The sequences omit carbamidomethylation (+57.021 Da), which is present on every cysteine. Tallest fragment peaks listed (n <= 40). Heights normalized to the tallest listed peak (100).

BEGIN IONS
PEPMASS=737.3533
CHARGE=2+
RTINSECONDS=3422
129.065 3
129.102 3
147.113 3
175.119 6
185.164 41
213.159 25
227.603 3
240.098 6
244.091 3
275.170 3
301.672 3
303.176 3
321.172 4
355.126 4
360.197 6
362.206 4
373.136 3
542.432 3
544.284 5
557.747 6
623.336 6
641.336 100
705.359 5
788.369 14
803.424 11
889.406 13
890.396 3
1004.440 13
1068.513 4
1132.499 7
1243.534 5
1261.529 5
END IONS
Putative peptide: IVEQDTM(ox)PPSGQR (confidence 99%)
Intensity explained: 82% | Backbone bonds with an ion: 10 of 12 | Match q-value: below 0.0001 | Protein match: RNA helicase (TRIADDRAFT_33552, B3SCV4) | Location: 286-298 | Residues the ladder does not order: I1-V2, P9-S10
Ions assigned: 641.336: y6, 185.164: a2, 213.159: b2, 788.369: y7, 1004.440: y9, 889.406: y8, 1132.499: y10, 557.747: y10-H2O++, 360.197: y3, 175.119: y1, 544.284: y5, 1243.534: y11-H2O, 1261.529: y11, 321.172: y6++, 355.126: internal EQD-H2O, 373.136: internal EQD, 303.176: y2, 244.091: internal QD

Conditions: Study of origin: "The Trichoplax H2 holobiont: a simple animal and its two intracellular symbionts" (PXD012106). The sample derives from Trichoplax sp. H2. The digesting enzyme was trypsin. Mass spectrometer: Q Exactive. Fragmentation method: HCD.